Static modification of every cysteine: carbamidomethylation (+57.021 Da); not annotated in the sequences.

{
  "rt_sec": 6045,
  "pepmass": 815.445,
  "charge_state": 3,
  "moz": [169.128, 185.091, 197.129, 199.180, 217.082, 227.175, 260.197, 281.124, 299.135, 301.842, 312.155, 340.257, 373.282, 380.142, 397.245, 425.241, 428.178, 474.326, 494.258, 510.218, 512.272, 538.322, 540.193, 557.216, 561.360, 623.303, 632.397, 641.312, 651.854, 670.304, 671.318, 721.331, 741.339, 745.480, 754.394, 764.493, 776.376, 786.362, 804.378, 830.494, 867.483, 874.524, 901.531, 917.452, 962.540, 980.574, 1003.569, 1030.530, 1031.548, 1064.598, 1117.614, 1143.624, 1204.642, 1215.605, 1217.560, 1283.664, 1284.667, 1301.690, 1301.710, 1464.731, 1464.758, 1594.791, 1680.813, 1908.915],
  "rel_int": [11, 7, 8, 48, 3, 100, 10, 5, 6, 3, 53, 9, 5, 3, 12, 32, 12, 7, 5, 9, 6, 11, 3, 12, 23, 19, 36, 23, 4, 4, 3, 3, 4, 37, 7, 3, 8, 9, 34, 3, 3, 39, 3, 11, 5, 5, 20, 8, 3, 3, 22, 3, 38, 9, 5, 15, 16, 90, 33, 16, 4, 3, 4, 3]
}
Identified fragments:
- 260.197: y2
- 373.282: y3
- 474.326: y4
- 561.360: y5
- 632.397: y6
- 745.480: y7
- 874.524: y8
- 1003.569: y9
- 1117.614: y10
- 1204.642: y11
- 1301.690: y12
- 1464.758: y13
- 1680.813: y15
- 1908.915: y17
- 227.175: b2
- 340.257: b3
- 764.493: b7
- 980.574: b9
- 1143.624: b10
- 1283.664: y12-18
- 1284.667: y12-17
- 962.540: b9-18
- 199.180: a2
- 185.091: internal-PS
- 197.129: internal-PV
- 217.082: internal-SQ(+0.98)
- 281.124: internal-PSN-18
- 299.135: internal-PSN
- 312.155: internal-PVD
- 380.142: internal-SQ(+0.98)Y
- 425.241: internal-IPVD
- 428.178: internal-PSNE
- 512.272: internal-PVDLS
- 557.216: internal-PSNEE
- 641.312: internal-PVDLSQ(+0.98)
- 670.304: internal-PSNEEL
Candidate peptides:
1. ILIPVDLSQ(+0.98)YPSNEELASTLLK, probable
Elemental formula: C111H182N24O37 | Theoretical neutral mass: 2443.3098 Da | Intensity explained: 75% | Bonds covered: 16 of 21 | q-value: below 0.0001 | Protein match: ATP citrate synthase (acl2, A0A8S8ZNP2) | Taxon: Sordaria macrospora | Neutral mass: 2443.313 Da

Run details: Sample origin: Sordaria macrospora. Experimental condition: strain: R19027 (wild type); genotype: wild type; genome: PRJNA391581; material: mycelium; time: 7 days; medium: BMM liquid medium; method: trypsin digestion, pH 8. Proteolysis was carried out with trypsin.